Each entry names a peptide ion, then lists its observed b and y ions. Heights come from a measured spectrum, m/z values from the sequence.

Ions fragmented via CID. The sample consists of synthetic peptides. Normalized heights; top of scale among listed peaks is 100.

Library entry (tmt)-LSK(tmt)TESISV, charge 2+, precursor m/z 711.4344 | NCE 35
343.2543: 5 <b1>
430.2863: 4 <b2>
444.7996: 5 <b4++>
509.3209: 62 <b5++>
552.8369: 67 <b6++>
609.3789: 100 <b7++>
652.8950: 80 <b8++>
787.5442: 2 <b3>
888.5919: 2 <b4>
992.5825: 3 <y7>
1017.6345: 2 <b5>
1079.6146: 14 <y8>
1104.6665: 2 <b6>
1217.7506: 2 <b7>

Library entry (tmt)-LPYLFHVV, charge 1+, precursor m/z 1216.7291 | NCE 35
343.2543: 2 <b1>
501.2820: 2 <y4>
603.3704: 9 <b3>
614.3661: 1 <y5>
716.4544: 28 <b4>
863.5228: 50 <b5>
874.4822: 38 <y7>
1000.5817: 84 <b6>
1099.6501: 100 <b7>

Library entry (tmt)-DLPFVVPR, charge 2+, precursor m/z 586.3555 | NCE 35
175.1190: 10 <y1>
272.1717: 19 <y2>
345.1971: 100 <b1>
357.7185: 5 <y6++>
371.2401: 10 <y3>
458.2812: 62 <b2>
470.3085: 5 <y4>
555.3340: 95 <b3>
617.3770: 5 <y5>
702.4024: 29 <b4>
714.4297: 86 <y6>
801.4708: 81 <b5>
827.5138: 86 <y7>
900.5392: 81 <b6>
997.5920: 19 <b7>

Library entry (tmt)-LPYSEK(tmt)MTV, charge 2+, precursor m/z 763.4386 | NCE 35
343.2543: 37 <b1>
588.8551: 6 <b6++>
592.3151: 8 <y8++>
603.3704: 3 <b3>
654.3753: 15 <b7++>
690.4024: 4 <b4>
704.8992: 14 <b8++>
707.4323: 11 <y4>
819.4450: 5 <b5>
836.4749: 3 <y5>
923.5070: 8 <y6>
1086.5703: 3 <y7>
1183.6230: 100 <y8>

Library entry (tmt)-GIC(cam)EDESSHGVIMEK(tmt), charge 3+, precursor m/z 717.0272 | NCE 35
376.2757: 24 <y1>
505.3183: 24 <y2>
521.7995: 12 <y7++>
608.8315: 27 <y9++>
622.7744: 30 <b9++>
636.3588: 42 <y3>
651.2851: 73 <b10++>
673.3528: 27 <y10++>
689.3490: 15 <b4>
700.8193: 100 <b11++>
730.8663: 6 <y11++>
749.4429: 58 <y4>
757.3613: 48 <b12++>
804.3759: 21 <b5>
822.8816: 9 <b13++>
848.5113: 15 <y5>
875.4029: 3 <y13++>
887.4029: 18 <b14++>
905.5328: 39 <y6>
933.4185: 9 <b6>
1020.4506: 6 <b7>
1107.4825: 12 <b8>

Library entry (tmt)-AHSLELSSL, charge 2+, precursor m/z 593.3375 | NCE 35
219.1339: 4 <y2>
306.1660: 5 <y3>
319.6948: 3 <b4++>
384.2161: 36 <b5++>
419.2500: 7 <y4>
438.2662: 4 <b2>
440.7581: 80 <b6++>
443.2375: 3 <y8++>
484.2741: 64 <b7++>
525.2983: 4 <b3>
527.7902: 100 <b8++>
548.2926: 6 <y5>
638.3823: 13 <b4>
661.3767: 2 <y6>
748.4087: 2 <y7>
767.4249: 26 <b5>
880.5090: 22 <b6>
967.5410: 7 <b7>
1054.5730: 2 <b8>

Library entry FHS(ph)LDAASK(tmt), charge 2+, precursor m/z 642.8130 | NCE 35
285.1346: 84 <b2>
303.1946: 27 <y4++>
340.6256: 5 <b5++>
360.7081: 7 <y5++>
376.2757: 72 <y1>
411.6628: 6 <b7++>
417.2502: 10 <y6++>
452.1330: 14 <b3>
455.1787: 21 <b8++>
463.3078: 100 <y2>
500.7493: 16 <y7++>
534.3448: 99 <y3>
565.2170: 34 <b4>
569.2787: 42 <y8++>
605.3820: 100 <y4>
680.2440: 57 <b5>
720.4089: 87 <y5>
751.2811: 40 <b6>
822.3182: 69 <b7>
833.4930: 51 <y6>
909.3502: 14 <b8>
1000.4913: 65 <y7>

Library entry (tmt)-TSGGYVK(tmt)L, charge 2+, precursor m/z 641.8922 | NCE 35
331.2179: 18 <b1>
376.2494: 2 <y4++>
418.2499: 11 <b2>
433.2709: 2 <y6++>
475.2714: 12 <b3>
476.7869: 3 <y7++>
489.3598: 35 <y2>
532.2928: 18 <b4>
576.3448: 100 <b7++>
588.4282: 20 <y3>
695.3562: 26 <b5>
751.4915: 8 <y4>
794.4246: 27 <b6>
808.5130: 11 <y5>
865.5345: 26 <y6>
952.5665: 47 <y7>